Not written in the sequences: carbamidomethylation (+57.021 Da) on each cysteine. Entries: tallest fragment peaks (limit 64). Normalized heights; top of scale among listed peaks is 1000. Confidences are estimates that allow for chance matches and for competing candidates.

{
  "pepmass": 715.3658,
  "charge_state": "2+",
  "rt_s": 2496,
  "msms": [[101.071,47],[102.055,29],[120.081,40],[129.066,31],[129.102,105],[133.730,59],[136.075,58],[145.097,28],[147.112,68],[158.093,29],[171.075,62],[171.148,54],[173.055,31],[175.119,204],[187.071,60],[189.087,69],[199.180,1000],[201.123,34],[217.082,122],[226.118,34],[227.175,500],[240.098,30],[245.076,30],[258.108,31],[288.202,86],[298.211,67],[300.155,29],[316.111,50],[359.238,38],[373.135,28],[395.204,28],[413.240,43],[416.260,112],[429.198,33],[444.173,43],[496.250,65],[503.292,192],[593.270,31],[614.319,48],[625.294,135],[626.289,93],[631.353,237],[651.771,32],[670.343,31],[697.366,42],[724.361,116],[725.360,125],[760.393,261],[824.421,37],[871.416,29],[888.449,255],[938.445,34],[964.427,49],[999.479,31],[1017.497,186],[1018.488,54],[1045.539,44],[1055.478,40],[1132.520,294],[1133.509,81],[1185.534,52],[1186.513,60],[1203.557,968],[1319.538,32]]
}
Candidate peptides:
1. LIADEQEQSGAIR 99%
Modifications: none | Explained intensity: 74% | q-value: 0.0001 | Measured neutral mass: 1428.717 Da | Order not shown by the fragments: none
Marked peaks: immonium Q at 101.071, immonium E at 102.055, GA internal at 129.066, y1-NH3+ at 158.093, y1+ at 175.119, AD internal at 187.071, a2+ at 199.180, DE-CO internal at 217.082, b2+ at 227.175, EQ-H2O internal at 240.098, DE internal at 245.076, EQ internal at 258.108, y2+ at 288.202, b3+ at 298.211, IAD internal at 300.155, ADE internal at 316.111, y3+ at 359.238, DEQ internal at 373.135, b4+ at 413.240, y4+ at 416.260, IADE internal at 429.198, ADEQ internal at 444.173, y5+ at 503.292, y6-NH3+ at 614.319, y6+ at 631.353, b6+ at 670.343, y7+ at 760.393, y8+ at 888.449, y9-H2O+ at 999.479, y9+ at 1017.497, y10+ at 1132.520, y11+ at 1203.557

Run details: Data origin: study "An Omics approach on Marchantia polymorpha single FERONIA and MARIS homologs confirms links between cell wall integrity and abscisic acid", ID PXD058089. organism=Marchantia polymorpha. The sample: run type: fraction series; material: thallus with rhizoids; pooled conditions: Tak-1, Tak-2, Mpfer-1, Mpmri-1; extract: strong cation exchange fractionation; fraction: SCX fraction 5. Digestion protease: trypsin. Measured on Q Exactive Plus (HCD).